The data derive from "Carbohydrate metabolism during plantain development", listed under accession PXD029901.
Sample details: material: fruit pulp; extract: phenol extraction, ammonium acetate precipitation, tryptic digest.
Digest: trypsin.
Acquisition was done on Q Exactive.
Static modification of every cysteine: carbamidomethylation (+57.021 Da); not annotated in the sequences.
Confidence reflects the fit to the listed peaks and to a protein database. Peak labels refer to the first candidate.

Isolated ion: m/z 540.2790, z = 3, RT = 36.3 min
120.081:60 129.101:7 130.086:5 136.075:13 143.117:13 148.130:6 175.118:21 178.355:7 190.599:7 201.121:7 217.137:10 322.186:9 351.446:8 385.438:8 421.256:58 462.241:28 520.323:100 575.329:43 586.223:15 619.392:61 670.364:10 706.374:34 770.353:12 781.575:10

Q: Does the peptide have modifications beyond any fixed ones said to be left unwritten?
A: No, none to report.

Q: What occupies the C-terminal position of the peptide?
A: R, arginine.

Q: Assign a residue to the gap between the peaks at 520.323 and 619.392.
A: Spacing 99.069 -> valine (V), residue mass 99.068.

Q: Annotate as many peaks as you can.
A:
mz,ion
175.118,y1 +R
322.186,y2 +F
421.256,y3 +V
520.323,y4 +V
619.392,y5 +V
586.223,b5
770.353,b7 +LA
120.081,immonium F

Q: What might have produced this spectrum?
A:
1. GDFHELATEVVVFR (confidence 99%)

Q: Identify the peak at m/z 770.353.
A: The ion observed at m/z 770.353 is b7. It represents the first 7 residues (GDFHELA), charge 1+.